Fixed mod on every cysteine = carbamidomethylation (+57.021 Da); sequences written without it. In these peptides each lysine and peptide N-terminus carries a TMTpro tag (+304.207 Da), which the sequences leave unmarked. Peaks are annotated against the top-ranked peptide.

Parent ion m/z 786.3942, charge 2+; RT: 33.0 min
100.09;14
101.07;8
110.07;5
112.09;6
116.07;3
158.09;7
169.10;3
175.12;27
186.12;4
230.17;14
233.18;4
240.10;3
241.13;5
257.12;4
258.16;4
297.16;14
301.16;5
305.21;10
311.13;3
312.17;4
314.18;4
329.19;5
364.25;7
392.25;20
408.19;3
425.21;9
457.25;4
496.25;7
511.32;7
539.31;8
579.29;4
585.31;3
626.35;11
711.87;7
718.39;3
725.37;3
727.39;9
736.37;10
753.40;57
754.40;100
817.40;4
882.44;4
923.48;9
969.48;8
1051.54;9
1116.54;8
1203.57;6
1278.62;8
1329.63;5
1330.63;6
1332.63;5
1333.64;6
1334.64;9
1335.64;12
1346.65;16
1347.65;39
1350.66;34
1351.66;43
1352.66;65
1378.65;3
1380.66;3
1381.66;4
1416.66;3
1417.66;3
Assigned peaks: 101.07 (Imm-Q) | 112.09 (Imm-R-NH3) | 158.09 (y1-NH3) | 175.12 (y1) | 258.16 (y2-CH4SO) | 305.21 (tag ion) | 329.19 (y3-CH4SO) | 364.25 (a1) | 392.25 (b1) | 457.25 (y4-CH4SO) | 511.32 (a2) | 539.31 (b2) | 585.31 (y5-CH4SO) | 626.35 (b3) | 753.40 (y7-CH4SO) | 754.40 (precursor-CH4SO++) | 817.40 (y7) | 882.44 (y8-CH4SO) | 923.48 (b6) | 969.48 (y9-CH4SO) | 1051.54 (b7) | 1116.54 (y10-CH4SO)
First choice: SFSEPAQQAM[Oxidation]R
Reliability: 99%
Modifications: oxidation on M10
Molecular formula: C60[13C]7H107N17[15N]2O22S
Bonds covered: 7 of 10
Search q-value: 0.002
Species: Homo sapiens
Observed mass: 1570.774 Da
Order not shown by the fragments: P5-A6, Q8-M10

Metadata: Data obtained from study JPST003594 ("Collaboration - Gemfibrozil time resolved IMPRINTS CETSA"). In terms of species, the sample is from Homo sapiens. PC3 cells treated with gemfibrozil or DMSO, heat-challenged at several temperatures, soluble proteins digested, TMT16 labelled and pooled per temperature, fractionated offline, analysed on a Q Exactive. Digestion: trypsin. Acquisition: HCD on Q Exactive.